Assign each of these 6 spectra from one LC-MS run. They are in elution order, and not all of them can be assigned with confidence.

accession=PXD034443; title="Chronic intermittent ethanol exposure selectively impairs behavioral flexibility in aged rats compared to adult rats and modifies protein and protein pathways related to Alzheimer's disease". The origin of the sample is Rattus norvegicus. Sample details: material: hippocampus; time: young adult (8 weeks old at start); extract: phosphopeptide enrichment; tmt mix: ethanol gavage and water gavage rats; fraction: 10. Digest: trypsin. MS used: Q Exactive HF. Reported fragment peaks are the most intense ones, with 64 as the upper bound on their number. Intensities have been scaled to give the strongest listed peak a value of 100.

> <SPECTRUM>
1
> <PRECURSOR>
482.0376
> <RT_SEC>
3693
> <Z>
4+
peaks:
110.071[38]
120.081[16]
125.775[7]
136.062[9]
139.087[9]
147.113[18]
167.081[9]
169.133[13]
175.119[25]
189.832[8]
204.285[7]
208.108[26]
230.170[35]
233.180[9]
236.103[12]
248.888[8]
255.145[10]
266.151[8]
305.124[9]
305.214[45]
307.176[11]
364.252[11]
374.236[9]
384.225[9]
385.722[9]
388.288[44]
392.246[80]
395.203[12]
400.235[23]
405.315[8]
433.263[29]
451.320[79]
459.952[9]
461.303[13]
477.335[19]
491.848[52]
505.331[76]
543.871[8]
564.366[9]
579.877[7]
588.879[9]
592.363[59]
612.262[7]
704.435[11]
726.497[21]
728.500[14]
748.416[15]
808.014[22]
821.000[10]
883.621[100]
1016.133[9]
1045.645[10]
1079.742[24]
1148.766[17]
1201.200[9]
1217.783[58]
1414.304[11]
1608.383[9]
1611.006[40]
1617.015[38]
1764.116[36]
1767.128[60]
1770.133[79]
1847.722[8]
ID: [TMTpro]-SLSSS[Phospho]PVK[TMTpro]K[TMTpro]
How sure: 90%
Other possibilities: [TMTpro]-SLSS[Phospho]SPVK[TMTpro]K[TMTpro] (prob. 10%)
Too few site-determining ions to place the modification firmly.
Modified residues: a TMTpro tag on the N-terminus, phosphorylation on S5, a TMTpro tag on K8 and a TMTpro tag on K9
Chemical formula: C64[13C]21H149N14[15N]6O26P
Calculated monoisotopic mass: 1924.1216 Da
Error: -0.2 ppm
Matched intensity: 39%
Observed mass: 1924.121 Da
Assignments, assuming the first: 305.214 = cleaved tag | 364.252 = a1 | 384.225 = y8^4 | 392.246 = b1 | 451.320 = y1 | 477.335 = a2 | 491.848 = y3^2 | 505.331 = b2 | 564.366 = a3 | 592.363 = b3 | 748.416 = b5-H3PO4 | 883.621 = y2 | 1079.742 = y4 | 1148.766 = y5-H3PO4

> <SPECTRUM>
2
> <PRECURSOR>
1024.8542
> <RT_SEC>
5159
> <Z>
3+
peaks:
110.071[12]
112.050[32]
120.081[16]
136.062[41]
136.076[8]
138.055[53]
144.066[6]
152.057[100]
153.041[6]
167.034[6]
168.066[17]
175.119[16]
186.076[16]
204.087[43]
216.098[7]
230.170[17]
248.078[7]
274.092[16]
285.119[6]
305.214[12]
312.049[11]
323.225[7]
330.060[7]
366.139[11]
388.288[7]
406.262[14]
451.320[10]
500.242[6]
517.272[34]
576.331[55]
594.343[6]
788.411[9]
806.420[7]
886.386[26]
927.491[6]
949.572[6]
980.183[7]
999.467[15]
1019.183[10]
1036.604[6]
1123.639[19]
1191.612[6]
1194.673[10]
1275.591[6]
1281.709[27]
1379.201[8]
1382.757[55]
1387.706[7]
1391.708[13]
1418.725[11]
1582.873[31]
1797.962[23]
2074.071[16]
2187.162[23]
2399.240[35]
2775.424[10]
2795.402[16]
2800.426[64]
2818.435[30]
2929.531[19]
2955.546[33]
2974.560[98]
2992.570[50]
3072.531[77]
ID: [TMTpro]-TTS[Phospho]PDLFESQSLTSASSK[TMTpro]PSSAR
How sure: 90%
Other possibilities: [TMTpro]-TT[Phospho]SPDLFESQSLTSASSK[TMTpro]PSSAR (prob. 10%)
Too few site-determining ions to place the modification firmly.
Modified residues: a TMTpro tag on the N-terminus, phosphorylation on S3 and a TMTpro tag on K18
Chemical formula: C115[13C]14H213N30[15N]4O49P
Calculated monoisotopic mass: 3071.5309 Da
Error: +3.2 ppm
Matched intensity: 45%
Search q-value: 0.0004
Observed mass: 3071.541 Da
Assignments, assuming the first: 120.081 = imm F | 175.119 = y1 | 305.214 = cleaved tag | 406.262 = b1 | 500.242 = y5-NH3 | 517.272 = y5 | 576.331 = b3-H3PO4 | 788.411 = b5-H3PO4 | 886.386 = b5 | 949.572 = y6 | 999.467 = b6 | 1019.183 = precursor-NH3^3 | 1036.604 = y7 | 1123.639 = y8 | 1191.612 = y20-NH3^2 | 1194.673 = y9 | 1275.591 = b8 | 1281.709 = y10 | 1382.757 = y11 | 1582.873 = y13 | 1797.962 = y15 | 2074.071 = y17 | 2187.162 = y18 | 2399.240 = y20 | 2800.426 = b22-H3PO4 | 3072.531 = precursor

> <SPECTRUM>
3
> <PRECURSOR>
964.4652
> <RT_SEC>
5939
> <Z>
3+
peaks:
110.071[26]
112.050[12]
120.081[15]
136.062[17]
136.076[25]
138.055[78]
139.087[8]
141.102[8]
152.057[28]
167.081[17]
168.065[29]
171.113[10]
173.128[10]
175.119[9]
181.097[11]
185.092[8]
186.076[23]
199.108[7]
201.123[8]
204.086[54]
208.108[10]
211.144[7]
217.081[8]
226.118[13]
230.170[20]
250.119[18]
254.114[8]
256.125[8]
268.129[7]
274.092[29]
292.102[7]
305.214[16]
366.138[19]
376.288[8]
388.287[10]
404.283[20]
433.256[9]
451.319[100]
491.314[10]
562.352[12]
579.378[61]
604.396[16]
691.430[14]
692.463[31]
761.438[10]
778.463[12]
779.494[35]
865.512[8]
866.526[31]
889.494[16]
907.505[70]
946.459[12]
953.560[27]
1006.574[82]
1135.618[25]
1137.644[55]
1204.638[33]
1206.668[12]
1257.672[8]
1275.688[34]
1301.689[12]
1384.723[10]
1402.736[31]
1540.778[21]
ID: [TMTpro]-VSISSEVES[Phospho]PTSS[Phospho]PSSSSLQK[TMTpro]
How sure: 85%
Other possibilities: [TMTpro]-VSISSEVESPTS[Phospho]S[Phospho]PSSSSLQK[TMTpro] (prob. 5%); [TMTpro]-VSISSEVES[Phospho]PTS[Phospho]SPSSSSLQK[TMTpro] (prob. 5%)
Too few site-determining ions to place the modification firmly.
Modified residues: a TMTpro tag on the N-terminus, phosphorylation on S9, phosphorylation on S13 and a TMTpro tag on K21
Chemical formula: C103[13C]14H199N25[15N]4O50P2
Calculated monoisotopic mass: 2890.3747 Da
Error: -0.3 ppm
Matched intensity: 57%
Observed mass: 2890.374 Da
Assignments, assuming the first: 167.081 = int PS-H2O | 171.113 = int PT-CO | 173.128 = int SI-CO | 181.097 = int PT-H2O | 185.092 = int PS | 199.108 = int PT | 201.123 = int SI | 217.081 = int SE | 305.214 = cleaved tag | 376.288 = a1 | 404.283 = b1 | 451.319 = y1 | 491.314 = b2 | 562.352 = y2-NH3 | 579.378 = y2 | 604.396 = b3 | 691.430 = b4 | 692.463 = y3 | 778.463 = b5 | 779.494 = y4 | 866.526 = y5 | 889.494 = b6-H2O | 907.505 = b6 | 953.560 = y6 | 1006.574 = b7 | 1135.618 = b8 | 1137.644 = y8 | 1204.638 = b9-H3PO4 | 1206.668 = y9-H3PO4 | 1301.689 = b10-H3PO4 | 1402.736 = b11-H3PO4

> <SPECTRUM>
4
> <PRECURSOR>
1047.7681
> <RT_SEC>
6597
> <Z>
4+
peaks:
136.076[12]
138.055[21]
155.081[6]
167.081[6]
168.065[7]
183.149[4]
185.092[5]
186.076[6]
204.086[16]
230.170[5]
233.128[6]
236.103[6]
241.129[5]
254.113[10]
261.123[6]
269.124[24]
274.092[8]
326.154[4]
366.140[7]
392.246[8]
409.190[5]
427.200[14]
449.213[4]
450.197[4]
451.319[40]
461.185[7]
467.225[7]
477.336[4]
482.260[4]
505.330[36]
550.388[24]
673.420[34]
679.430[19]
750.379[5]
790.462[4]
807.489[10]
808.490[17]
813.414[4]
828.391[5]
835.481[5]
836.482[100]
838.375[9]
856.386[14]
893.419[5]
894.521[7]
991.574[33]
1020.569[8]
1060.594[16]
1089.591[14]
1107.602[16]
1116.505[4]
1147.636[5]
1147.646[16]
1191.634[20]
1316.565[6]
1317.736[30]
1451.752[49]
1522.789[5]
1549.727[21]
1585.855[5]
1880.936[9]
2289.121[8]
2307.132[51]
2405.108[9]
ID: [TMTpro]-SIPAYPSSPLPGNPTPPMTPSSSAPYMS[Phospho]PSQEVK[TMTpro]
How sure: 99%
Other possibilities: none found
Modified residues: a TMTpro tag on the N-terminus, phosphorylation on S28 and a TMTpro tag on K34
Chemical formula: C171[13C]14H290N39[15N]4O60PS2
Calculated monoisotopic mass: 4187.0493 Da
Error: -1.4 ppm
Matched intensity: 77%
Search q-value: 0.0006
Observed mass: 4187.043 Da
Assignments: 136.076 = imm Y | 155.081 = int PG | 167.081 = int PS-H2O | 185.092 = int PS | 233.128 = int YP-CO | 261.123 = int YP | 269.124 = int PGN | 326.154 = int PPM | 392.246 = b1 | 427.200 = int TPPM | 451.319 = y1 | 467.225 = int PGNPT | 477.336 = a2 | 482.260 = int PSSPL | 505.330 = b2 | 550.388 = y2 | 673.420 = b4 | 679.430 = y3 | 790.462 = y4-NH3 | 807.489 = y4 | 808.490 = a5 | 836.482 = b5 | 894.521 = y5 | 991.574 = y6 | 1020.569 = b7 | 1060.594 = y7-H3PO4 | 1089.591 = b8-H2O | 1107.602 = b8 | 1191.634 = y8-H3PO4 | 1317.736 = b10 | 1451.752 = y10-H3PO4 | 1522.789 = y11-H3PO4 | 1549.727 = y10 | 1585.855 = b13 | 1880.936 = y15-H3PO4 | 2307.132 = y19-H3PO4 | 2405.108 = y19

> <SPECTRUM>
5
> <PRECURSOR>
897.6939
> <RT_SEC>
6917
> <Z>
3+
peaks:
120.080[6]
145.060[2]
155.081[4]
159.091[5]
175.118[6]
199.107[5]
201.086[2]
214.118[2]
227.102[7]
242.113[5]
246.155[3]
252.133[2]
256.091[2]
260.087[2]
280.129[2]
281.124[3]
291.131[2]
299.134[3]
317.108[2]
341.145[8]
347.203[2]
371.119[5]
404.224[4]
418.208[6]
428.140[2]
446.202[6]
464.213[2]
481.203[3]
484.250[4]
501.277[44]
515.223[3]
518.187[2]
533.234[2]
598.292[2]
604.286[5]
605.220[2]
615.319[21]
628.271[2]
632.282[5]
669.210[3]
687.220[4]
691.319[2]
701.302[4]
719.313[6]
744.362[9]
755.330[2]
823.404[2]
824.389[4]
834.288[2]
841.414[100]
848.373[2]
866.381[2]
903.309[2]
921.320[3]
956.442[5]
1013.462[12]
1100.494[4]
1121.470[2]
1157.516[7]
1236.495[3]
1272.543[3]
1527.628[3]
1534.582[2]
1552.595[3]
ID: [Acetyl]-ASPGSGFWSFGS[Phospho]EDGSGDPENPGTAR
How sure: 50%
Other possibilities: [Acetyl]-ASPGSGFWS[Phospho]FGSEDGSGDPENPGTAR (prob. 20%); [Acetyl]-ASPGS[Phospho]GFWSFGSEDGSGDPENPGTAR (prob. 20%); [Acetyl]-AS[Phospho]PGSGFWSFGSEDGSGDPENPGTAR (prob. 5%)
Too few site-determining ions to place the modification firmly.
Observed mass: 2690.060 Da
Assignments, assuming the first: 120.080 = imm F | 145.060 = int GS | 155.081 = int PG | 159.091 = imm W | 175.118 = y1 | 199.107 = int PE-CO | 201.086 = b2 | 227.102 = int PE | 242.113 = int SPG | 246.155 = y2 | 260.087 = int DGS | 280.129 = b3-H2O | 299.134 = int PGSG | 317.108 = int DGSG | 341.145 = int PEN | 347.203 = y3 | 404.224 = y4 | 446.202 = int PGSGF | 481.203 = b6-H2O | 484.250 = y5-NH3 | 501.277 = y5 | 598.292 = y6-NH3 | 615.319 = y6 | 628.271 = b7-H2O | 632.282 = int PGSGFW | 701.302 = y14^2 | 744.362 = y7 | 823.404 = y8-H2O | 824.389 = y8-NH3 | 841.414 = y8 | 956.442 = y9 | 1013.462 = y10 | 1100.494 = y11 | 1157.516 = y12 | 1272.543 = y13 | 1527.628 = y16-H3PO4

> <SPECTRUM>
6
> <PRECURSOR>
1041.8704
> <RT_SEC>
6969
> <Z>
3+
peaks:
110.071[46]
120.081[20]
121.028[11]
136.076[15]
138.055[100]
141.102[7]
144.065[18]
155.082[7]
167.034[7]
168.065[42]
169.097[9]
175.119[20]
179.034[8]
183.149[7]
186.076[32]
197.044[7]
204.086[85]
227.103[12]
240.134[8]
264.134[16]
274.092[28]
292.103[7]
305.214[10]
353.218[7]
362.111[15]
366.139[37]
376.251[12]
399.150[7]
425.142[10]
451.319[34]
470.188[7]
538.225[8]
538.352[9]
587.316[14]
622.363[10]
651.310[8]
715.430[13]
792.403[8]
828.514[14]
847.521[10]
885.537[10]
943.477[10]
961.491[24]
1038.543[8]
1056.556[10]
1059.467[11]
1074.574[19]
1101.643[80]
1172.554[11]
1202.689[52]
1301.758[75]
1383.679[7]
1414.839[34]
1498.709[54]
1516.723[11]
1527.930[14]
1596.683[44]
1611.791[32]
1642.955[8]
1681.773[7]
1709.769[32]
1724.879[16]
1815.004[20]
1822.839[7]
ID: [TMTpro]-NSS[Phospho]IASDIHGDDLIVTPFAQVLASLR
How sure: 45%
Other possibilities: [TMTpro]-NS[Phospho]SIASDIHGDDLIVTPFAQVLASLR (prob. 40%)
Too few site-determining ions to place the modification firmly.
Observed mass: 3122.589 Da
Assignments, assuming the first: 110.071 = imm H | 120.081 = imm F | 175.119 = y1 | 305.214 = cleaved tag | 425.142 = int HGDD | 961.491 = b7-H3PO4 | 1059.467 = b7 | 1074.574 = b8-H3PO4 | 1101.643 = y10 | 1172.554 = b8 | 1202.689 = y11 | 1301.758 = y12 | 1383.679 = b11-H3PO4 | 1414.839 = y13 | 1498.709 = b12-H3PO4 | 1527.930 = y14 | 1596.683 = b12 | 1611.791 = b13-H3PO4 | 1642.955 = y15 | 1681.773 = a13 | 1709.769 = b13 | 1724.879 = b14-H3PO4 | 1815.004 = y17 | 1822.839 = b14